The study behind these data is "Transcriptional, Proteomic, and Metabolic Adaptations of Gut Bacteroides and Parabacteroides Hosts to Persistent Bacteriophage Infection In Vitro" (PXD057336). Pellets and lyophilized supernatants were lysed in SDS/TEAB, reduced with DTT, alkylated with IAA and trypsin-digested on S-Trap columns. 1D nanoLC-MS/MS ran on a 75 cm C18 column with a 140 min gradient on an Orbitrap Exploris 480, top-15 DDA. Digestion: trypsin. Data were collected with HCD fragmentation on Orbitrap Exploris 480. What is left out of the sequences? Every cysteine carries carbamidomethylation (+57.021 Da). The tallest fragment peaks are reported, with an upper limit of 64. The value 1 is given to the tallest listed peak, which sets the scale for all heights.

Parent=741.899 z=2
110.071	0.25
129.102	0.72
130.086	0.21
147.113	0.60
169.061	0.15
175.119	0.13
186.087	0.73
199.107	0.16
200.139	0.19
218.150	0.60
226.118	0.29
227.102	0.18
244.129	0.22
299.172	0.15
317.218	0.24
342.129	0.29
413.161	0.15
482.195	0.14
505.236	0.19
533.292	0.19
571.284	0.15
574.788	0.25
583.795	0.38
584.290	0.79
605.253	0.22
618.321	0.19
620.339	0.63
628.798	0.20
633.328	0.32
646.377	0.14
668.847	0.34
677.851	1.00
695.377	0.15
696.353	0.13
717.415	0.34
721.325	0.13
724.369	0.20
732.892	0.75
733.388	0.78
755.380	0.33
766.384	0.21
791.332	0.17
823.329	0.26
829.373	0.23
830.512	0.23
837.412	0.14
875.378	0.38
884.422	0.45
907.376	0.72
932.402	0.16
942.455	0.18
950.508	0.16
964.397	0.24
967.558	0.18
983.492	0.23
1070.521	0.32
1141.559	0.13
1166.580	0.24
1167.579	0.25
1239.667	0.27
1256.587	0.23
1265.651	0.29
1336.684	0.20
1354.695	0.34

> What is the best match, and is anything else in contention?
{"KN[Deamidated]GNTHLALSEVAK": "99%"}

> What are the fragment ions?
147.113 (y1 +K); 218.150 (y2 +A); 317.218 (y3 +V); 533.292 (y5 +SE); 646.377 (y6 +L); 717.415 (y7 +A); 967.558 (y9 +HL); 1239.667 (y12 +GNT); 620.339 (y12^2); 1354.695 (y13 +N[Deamidated]); 677.851 (y13^2); 244.129 (b2 +KN[Deamidated]); 766.384 (b7); 950.508 (b9 +AL); 1166.580 (b11 +SE); 583.795 (b11^2); 1265.651 (b12 +V); 633.328 (b12^2); 1336.684 (b13 +A); 668.847 (b13^2); 129.102 (y1-18); 130.086 (y1-17); 200.139 (y2-18); 226.118 (b2-18); 227.102 (b2-17); 574.788 (b11-18^2); 732.892 (prec-18^2); 733.388 (prec-17^2); 110.071 (H immonium); 1167.579 (b11+i)

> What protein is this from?
Flavodoxin family protein (DWZ95_19040, A0A415N0K2, Bacteroides intestinalis), residues 12 to 25 (shared; other genes: 1).

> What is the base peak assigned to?
The peak at m/z 677.851 is assigned to y13^2, which represents the last 13 residues (NGNTHLALSEVAK), charge 2+.